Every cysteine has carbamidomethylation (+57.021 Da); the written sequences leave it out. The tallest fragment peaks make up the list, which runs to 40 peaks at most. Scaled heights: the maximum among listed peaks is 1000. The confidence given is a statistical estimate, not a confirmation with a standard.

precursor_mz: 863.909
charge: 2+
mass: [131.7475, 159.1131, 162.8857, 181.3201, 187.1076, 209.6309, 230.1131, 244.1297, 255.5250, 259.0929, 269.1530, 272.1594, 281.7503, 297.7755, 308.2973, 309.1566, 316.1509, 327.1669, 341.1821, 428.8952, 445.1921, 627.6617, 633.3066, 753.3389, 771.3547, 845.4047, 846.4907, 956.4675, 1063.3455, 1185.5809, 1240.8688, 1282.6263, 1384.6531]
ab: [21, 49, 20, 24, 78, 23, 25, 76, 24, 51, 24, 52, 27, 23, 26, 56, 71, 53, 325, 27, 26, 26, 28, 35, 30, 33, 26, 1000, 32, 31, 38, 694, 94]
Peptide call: SVEEPTQPGGTGLSDSR[Label:13C(6)15N(4)] (90%)
Modifications: a heavy SILAC label on R17
Calculated monoisotopic mass: 1725.8045 Da
Share of listed intensity explained: 72%
Taxon: Homo sapiens
Neutral mass: 1725.803 Da
Peak labels: a2 at 159.11, b2 at 187.11, internal-TQ at 230.11, internal-EE at 259.09, y2 at 272.16, internal-PTQ-18 at 309.16, b3 at 316.15, internal-PTQ at 327.17, b4 at 445.19, y13-17^2+ at 633.31, b7-18 at 753.34, b7 at 771.35, y10 at 956.47, y12 at 1185.58, y13 at 1282.63

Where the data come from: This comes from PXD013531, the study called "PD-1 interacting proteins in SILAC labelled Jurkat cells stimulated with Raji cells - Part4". The sample was obtained from Homo sapiens. Sample conditions: strain: Jurkat T cells with heavy-labelled Raji B cells; material: PD-1-OST affinity-purified complexes from cell lysate; extract: Strep-Tactin affinity purification. Digest: trypsin. The instrument used was Orbitrap Fusion Lumos. Multiply charged fragments may be listed at their singly charged m/z, since the data were charge-deconvoluted.